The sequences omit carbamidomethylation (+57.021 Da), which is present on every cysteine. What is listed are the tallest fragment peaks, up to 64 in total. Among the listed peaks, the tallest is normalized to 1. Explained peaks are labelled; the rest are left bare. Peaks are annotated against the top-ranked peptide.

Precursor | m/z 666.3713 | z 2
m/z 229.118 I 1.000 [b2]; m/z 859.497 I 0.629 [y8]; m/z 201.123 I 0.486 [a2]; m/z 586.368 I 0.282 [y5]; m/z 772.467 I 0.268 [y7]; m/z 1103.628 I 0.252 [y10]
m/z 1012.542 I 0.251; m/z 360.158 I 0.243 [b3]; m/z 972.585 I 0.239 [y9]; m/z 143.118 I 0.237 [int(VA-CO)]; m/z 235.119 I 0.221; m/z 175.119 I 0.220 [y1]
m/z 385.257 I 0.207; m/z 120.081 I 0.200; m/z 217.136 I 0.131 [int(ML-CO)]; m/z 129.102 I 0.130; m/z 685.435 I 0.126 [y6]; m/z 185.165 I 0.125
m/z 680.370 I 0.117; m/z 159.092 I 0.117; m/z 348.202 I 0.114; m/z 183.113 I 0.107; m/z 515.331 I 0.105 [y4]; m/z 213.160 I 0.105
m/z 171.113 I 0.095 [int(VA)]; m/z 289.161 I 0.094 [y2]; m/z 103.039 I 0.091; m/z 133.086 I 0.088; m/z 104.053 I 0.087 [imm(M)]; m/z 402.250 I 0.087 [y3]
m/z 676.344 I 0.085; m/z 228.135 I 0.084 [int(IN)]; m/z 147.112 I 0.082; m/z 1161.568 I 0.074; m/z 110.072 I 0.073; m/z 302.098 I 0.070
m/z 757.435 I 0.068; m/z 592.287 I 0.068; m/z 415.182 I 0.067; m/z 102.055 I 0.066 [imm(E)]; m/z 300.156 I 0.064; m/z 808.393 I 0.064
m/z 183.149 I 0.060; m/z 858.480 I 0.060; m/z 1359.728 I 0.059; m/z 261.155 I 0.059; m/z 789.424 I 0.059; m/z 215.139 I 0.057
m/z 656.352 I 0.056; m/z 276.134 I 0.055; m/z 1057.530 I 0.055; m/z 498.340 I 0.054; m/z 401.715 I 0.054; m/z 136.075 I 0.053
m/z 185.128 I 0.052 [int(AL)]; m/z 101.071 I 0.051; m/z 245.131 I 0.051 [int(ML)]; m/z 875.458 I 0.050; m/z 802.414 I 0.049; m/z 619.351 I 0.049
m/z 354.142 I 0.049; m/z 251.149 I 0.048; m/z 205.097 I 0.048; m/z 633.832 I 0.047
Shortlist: {"VEMLSSVALINR": 0.99}
Chemical formula: C57H102N16O18S | Theoretical neutral mass: 1330.7279 Da | Intensity explained: 57% | Organism: Homo sapiens | Stretches of unproven order: V1-E2

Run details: Sample from Homo sapiens. Experimental condition: material: peripheral blood mononuclear cell nuclear extract; treatment: none (nuclear proteome); extract: nuclear extract, FASP digest; method: label-free, SAX fractionation; fraction: SAX pH 11. Fragmentation: HCD.